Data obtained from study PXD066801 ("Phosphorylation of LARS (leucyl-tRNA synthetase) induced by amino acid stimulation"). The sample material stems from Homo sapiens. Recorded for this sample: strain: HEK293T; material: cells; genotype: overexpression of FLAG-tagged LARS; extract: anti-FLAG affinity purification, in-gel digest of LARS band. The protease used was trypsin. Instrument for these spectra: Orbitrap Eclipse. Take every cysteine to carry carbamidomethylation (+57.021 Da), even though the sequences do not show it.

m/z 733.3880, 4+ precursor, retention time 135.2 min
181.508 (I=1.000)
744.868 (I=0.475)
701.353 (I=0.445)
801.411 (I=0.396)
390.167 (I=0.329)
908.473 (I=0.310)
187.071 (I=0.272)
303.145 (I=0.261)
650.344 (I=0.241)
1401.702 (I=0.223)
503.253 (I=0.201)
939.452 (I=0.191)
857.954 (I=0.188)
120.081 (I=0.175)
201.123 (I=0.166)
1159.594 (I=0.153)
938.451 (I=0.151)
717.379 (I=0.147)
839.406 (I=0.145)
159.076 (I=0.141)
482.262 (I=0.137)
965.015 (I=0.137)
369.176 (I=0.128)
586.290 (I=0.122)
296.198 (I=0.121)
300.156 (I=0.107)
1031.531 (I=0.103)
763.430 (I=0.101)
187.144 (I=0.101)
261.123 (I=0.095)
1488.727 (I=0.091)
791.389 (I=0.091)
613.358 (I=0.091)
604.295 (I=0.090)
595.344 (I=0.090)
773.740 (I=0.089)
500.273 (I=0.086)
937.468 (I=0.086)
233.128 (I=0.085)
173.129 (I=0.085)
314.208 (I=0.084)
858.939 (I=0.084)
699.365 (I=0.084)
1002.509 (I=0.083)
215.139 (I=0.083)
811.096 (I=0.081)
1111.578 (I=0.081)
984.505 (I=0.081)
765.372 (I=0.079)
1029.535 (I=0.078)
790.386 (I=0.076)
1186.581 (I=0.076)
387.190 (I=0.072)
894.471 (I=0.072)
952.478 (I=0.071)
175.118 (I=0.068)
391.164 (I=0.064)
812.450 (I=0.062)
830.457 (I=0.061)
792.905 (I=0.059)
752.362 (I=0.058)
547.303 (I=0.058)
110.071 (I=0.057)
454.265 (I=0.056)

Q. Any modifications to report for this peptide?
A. The answer is no.

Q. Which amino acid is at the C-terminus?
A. Phenylalanine, written F.

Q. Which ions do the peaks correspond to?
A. 303.145 y2; 650.344 y5; 763.430 y6; 894.471 y7; 1031.531 y8; 1401.702 y11; 701.353 y11++; 1488.727 y12; 744.868 y12++; 801.411 y13++; 857.954 y14++; 908.473 y15++; 965.015 y16++; 1029.535 y17++; 1159.594 y19++; 811.096 y20+++; 187.071 b2; 300.156 b3; 387.190 b4; 500.273 b5; 613.358 b6; 1002.509 b9; 369.176 b4-H2O; 482.262 b5-H2O; 595.344 b6-H2O; 984.505 b9-H2O; 159.076 a2; 173.129 LS-CO internal; 187.144 IT-CO internal; 201.123 LS internal; 215.139 IT internal; 233.128 PY-CO internal; 261.123 PY internal; 296.198 LSI-H2O internal; 314.208 LSI internal; 390.167 PYE internal; 503.253 IPYE internal; 604.295 PYEIT internal; 717.379 PYEITL internal; 752.362 PCLHML internal; 110.071 Imm-H; 120.081 Imm-F

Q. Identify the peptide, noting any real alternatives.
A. GELSIIPYEITLLSPCLHMLPHLHF
Certainty: secure
Also possible: none in contention